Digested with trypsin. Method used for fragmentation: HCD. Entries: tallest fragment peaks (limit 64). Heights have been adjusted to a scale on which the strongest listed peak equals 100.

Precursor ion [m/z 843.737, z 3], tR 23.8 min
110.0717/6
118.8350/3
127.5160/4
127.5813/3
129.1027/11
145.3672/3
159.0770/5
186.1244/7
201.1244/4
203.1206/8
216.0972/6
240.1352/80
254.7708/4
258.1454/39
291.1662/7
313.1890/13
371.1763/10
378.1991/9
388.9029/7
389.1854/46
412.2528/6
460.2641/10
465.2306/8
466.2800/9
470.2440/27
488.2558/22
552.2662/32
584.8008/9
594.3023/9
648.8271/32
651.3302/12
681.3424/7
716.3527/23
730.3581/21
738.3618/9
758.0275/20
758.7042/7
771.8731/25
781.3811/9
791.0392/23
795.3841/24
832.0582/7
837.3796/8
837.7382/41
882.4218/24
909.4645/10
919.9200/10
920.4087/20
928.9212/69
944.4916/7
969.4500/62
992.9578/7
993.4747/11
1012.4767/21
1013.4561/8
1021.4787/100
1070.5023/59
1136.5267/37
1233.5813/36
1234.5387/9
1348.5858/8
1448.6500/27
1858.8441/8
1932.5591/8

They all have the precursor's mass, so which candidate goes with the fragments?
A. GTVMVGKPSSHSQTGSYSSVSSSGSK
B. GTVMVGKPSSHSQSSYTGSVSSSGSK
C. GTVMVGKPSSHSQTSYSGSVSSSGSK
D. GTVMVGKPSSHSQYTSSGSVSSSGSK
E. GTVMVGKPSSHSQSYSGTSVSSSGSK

GTVMVGKPSSHSQYTSSGSVSSSGSK, listed as D. The matched b and y ions number 19 for A, 20 for B, 21 for C, 24 for D and 19 for E.

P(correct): 99%
Assignments: 1021.4787 = y21^2; 240.1352 = b3-H2O; 928.9212 = y19^2; 969.4500 = y11; 1070.5023 = y12; 389.1854 = b4; 837.7382 = parent-H2O^3; 258.1454 = b3; 1136.5267 = y23^2; 1233.5813 = y13; 648.8271 = b13^2; 552.2662 = y6; 1448.6500 = y15; 470.2440 = b5-H2O; 771.8731 = b15-H2O^2; 795.3841 = y9; 882.4218 = y10; 488.2558 = b5; 1012.4767 = y21-H2O^2; 730.3581 = b14^2; 758.0275 = y23^3; 920.4087 = y19-NH3^2; 313.1890 = KPS internal; 651.3302 = y7; 129.1027 = y1-H2O; 371.1763 = b4-H2O; 919.9200 = y19-H2O^2; 738.3618 = y8; 378.1991 = y4; 584.8008 = b12^2; 465.2306 = y5; 992.9578 = y20^2; 944.4916 = b10; 291.1662 = y3; 186.1244 = GK internal; 110.0717 = immonium H; 216.0972 = SQ internal; 159.0770 = b2; 201.1244 = TV internal